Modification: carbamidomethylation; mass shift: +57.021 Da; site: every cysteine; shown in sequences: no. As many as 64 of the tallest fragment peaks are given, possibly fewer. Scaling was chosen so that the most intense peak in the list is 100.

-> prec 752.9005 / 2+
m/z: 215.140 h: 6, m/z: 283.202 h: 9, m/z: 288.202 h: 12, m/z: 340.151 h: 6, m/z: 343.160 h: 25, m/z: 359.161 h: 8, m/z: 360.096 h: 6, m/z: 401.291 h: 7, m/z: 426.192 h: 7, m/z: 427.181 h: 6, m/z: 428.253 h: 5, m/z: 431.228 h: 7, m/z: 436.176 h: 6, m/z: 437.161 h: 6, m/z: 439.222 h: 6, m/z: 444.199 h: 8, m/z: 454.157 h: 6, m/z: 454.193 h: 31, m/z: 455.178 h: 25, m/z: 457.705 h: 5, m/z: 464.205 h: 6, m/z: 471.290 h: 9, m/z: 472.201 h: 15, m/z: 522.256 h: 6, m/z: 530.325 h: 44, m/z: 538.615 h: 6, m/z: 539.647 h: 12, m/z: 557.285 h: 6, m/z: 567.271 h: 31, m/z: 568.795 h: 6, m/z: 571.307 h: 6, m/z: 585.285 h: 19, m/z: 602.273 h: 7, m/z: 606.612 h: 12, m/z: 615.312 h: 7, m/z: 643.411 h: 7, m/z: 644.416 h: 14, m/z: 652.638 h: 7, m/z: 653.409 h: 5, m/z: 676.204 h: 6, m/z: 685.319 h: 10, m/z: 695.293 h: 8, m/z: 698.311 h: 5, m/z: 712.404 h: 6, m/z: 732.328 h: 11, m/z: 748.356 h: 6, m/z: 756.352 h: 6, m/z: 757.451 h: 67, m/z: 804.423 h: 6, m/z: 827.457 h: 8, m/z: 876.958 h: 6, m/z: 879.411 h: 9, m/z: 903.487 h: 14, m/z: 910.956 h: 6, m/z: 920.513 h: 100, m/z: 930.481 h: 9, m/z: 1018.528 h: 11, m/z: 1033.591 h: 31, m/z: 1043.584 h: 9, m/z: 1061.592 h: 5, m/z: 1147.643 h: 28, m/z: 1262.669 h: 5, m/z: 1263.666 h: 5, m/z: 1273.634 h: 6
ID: ELDNLYNIEILR
Confidence: 99%
Modifications: none
Chemical formula: C67H109N17O22
Share of listed intensity explained: 60%
Bonds covered: 9 of 11
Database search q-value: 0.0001
Protein: Borealin (CDCA8, A4IFM5)
Precursor neutral mass: 1503.786 Da
Order not fixed by the main ion series: E1-L2, L11-R12
Peak labels:
* 215.140 = a2
* 288.202 = y2
* 340.151 = b3-H2O
* 343.160 = int(LDN)
* 401.291 = y3
* 454.193 = b4-H2O
* 455.178 = b4-NH3
* 472.201 = b4
* 530.325 = y4
* 567.271 = b5-H2O
* 585.285 = b5
* 643.411 = y5
* 748.356 = b6
* 757.451 = y6
* 903.487 = y7-NH3
* 920.513 = y7
* 1033.591 = y8
* 1147.643 = y9
* 1262.669 = y10
* 1263.666 = y10 M+1

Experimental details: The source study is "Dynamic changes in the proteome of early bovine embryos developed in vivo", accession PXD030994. The sample material stems from Bos taurus. Recorded for this sample: strain: Holstein (donor dams); material: pooled embryos; setting: developed in vivo; time: blastocyst. Proteins were digested with trypsin. The instrument used was timsTOF Pro.